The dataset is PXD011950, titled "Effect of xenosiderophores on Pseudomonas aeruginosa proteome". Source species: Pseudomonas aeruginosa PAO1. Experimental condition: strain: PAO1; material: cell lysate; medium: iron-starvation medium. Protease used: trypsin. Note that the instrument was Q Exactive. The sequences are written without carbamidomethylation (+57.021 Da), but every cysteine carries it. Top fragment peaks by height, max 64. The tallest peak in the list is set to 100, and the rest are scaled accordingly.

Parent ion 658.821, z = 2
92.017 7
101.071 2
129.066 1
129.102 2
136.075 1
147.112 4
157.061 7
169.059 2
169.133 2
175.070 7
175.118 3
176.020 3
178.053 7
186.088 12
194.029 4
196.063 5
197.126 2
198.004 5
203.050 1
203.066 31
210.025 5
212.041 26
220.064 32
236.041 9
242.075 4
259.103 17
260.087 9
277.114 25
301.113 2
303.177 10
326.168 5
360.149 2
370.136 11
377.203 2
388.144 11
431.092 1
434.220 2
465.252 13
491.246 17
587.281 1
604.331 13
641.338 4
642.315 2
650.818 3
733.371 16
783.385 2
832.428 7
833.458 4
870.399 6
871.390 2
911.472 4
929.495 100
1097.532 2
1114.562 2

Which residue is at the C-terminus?
K (lysine).

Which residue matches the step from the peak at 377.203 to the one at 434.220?
Peak-to-peak difference 57.017; matches glycine (G), residue mass 57.021.

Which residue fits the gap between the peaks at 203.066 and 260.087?
That is a gap of 57.021, so it matches glycine (G) (residue mass 57.021).

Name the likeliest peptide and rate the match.
SDGQPVEIGGTEK
Posterior probability: 99%

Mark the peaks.
929.495 y9, 203.066 b2, 491.246 y5, 733.371 y7, 604.331 y6, 465.252 y9^2, 186.088 internal GQ, 388.144 b4, 370.136 b4-H2O, 260.087 b3, 175.070 a2, 832.428 y8, 326.168 internal PVE, 911.472 y9-H2O, 242.075 b3-H2O, 147.112 y1, 101.071 Q immonium, 169.133 internal PV-CO, 434.220 y4, 197.126 internal PV, 129.102 y1-H2O, 360.149 a4, 301.113 internal DGQ, 1097.532 y11-NH3, 377.203 y3, 1114.562 y11

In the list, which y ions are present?
y1, y3, y4, y5, y6, y7, y8, y9 and y11.

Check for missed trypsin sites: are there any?
None.

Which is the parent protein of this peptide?
Leucine--tRNA ligase (leuS, Q9HX33), residues 620 to 632.

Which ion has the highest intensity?
m/z 929.495 represents y9, namely the last 9 residues (PVEIGGTEK), charge 1+.